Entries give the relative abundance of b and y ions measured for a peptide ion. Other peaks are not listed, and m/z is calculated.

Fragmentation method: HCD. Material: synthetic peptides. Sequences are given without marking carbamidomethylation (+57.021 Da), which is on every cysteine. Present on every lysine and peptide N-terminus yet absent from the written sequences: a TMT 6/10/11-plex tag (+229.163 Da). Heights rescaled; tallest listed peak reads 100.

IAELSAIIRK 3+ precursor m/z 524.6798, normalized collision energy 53
343.254 -- 71 (b1)
376.276 -- 76 (y1)
414.291 -- 57 (b2)
415.295 -- 10 (y5++)
543.334 -- 100 (b3)
656.418 -- 33 (b4)
743.450 -- 38 (b5)
814.487 -- 14 (b6)
916.614 -- 5 (y6)

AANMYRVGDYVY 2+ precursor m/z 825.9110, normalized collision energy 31
182.081 -- 1 (y1)
281.150 -- 2 (y2)
301.207 -- 7 (b1)
372.244 -- 3 (b2)
468.750 -- 5 (b6++)
486.287 -- 5 (b3)
518.284 -- 1 (b7++)
546.795 -- 1 (b8++)
604.308 -- 100 (b9++)
617.328 -- 9 (b4)
685.840 -- 20 (b10++)
735.374 -- 15 (b11++)
780.391 -- 5 (b5)
871.431 -- 2 (y7)
1034.494 -- 3 (y8)
1165.535 -- 3 (y9)
1207.609 -- 3 (b9)
1279.578 -- 5 (y10)
1350.615 -- 11 (y11)
1370.672 -- 2 (b10)

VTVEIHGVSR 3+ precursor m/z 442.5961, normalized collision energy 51
175.119 -- 46 (y1)
262.151 -- 9 (y2)
278.154 -- 7 (y5++)
329.239 -- 75 (b1)
361.219 -- 5 (y3)
418.241 -- 50 (y4)
430.286 -- 100 (b2)
529.355 -- 26 (b3)
555.300 -- 9 (y5)
658.397 -- 17 (b4)
668.384 -- 2 (y6)

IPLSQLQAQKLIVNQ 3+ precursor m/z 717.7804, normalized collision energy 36
147.076 -- 81 (y1)
261.119 -- 52 (y2)
343.254 -- 94 (b1)
360.188 -- 10 (y3)
553.391 -- 46 (b3)
640.423 -- 29 (b4)
768.482 -- 100 (b5)
783.493 -- 69 (b10++)
840.035 -- 69 (b11++)
881.566 -- 38 (b6)
896.577 -- 35 (b12++)
943.614 -- 12 (y6)
946.111 -- 12 (b13++)
1009.624 -- 8 (b7)
1071.672 -- 8 (y7)
1080.661 -- 6 (b8)
1142.709 -- 12 (y8)

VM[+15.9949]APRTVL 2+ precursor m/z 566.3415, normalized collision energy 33
132.102 -- 16 (y1)
231.170 -- 33 (y2)
329.239 -- 100 (b1)
400.736 -- 79 (b5++)
451.260 -- 43 (b6++)
476.274 -- 32 (b2)
500.794 -- 87 (b7++)
547.311 -- 82 (b3)
585.372 -- 37 (y5)
656.409 -- 49 (y6)
803.444 -- 53 (y7)

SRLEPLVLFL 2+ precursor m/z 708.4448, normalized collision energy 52
132.102 -- 7 (y1)
279.170 -- 14 (y2)
317.202 -- 15 (b1)
392.254 -- 1 (y3)
406.745 -- 100 (b5++)
463.287 -- 25 (b6++)
473.303 -- 26 (b2)
512.821 -- 3 (b7++)
569.363 -- 46 (b8++)
586.387 -- 6 (b3)
715.430 -- 24 (b4)
812.483 -- 8 (b5)
925.567 -- 12 (b6)
1024.635 -- 2 (b7)

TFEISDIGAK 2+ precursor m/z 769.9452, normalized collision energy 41
331.218 -- 52 (b1)
376.276 -- 40 (y1)
447.313 -- 17 (y2)
478.286 -- 30 (b2)
504.334 -- 51 (y3)
607.329 -- 100 (b3)
617.418 -- 48 (y4)
720.413 -- 20 (b4)
732.445 -- 11 (y5)
807.445 -- 11 (b5)
819.477 -- 25 (y6)
922.472 -- 77 (b6)
932.561 -- 11 (y7)
1035.556 -- 8 (b7)
1061.604 -- 5 (y8)
1092.578 -- 9 (b8)
1163.615 -- 3 (b9)
1208.672 -- 3 (y9)

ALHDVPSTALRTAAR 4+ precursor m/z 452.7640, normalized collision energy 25
175.119 -- 2 (y1)
276.179 -- 12 (b3++)
333.692 -- 64 (b4++)
348.537 -- 12 (y10+++)
383.226 -- 20 (b5++)
414.291 -- 9 (b2)
430.259 -- 2 (y8++)
465.588 -- 1 (y13+++)
473.775 -- 6 (y9++)
503.283 -- 2 (y14+++)
522.301 -- 100 (y10++)
551.350 -- 1 (b3)
571.836 -- 13 (y11++)
629.349 -- 16 (y12++)
666.377 -- 6 (b4)
765.446 -- 4 (b5)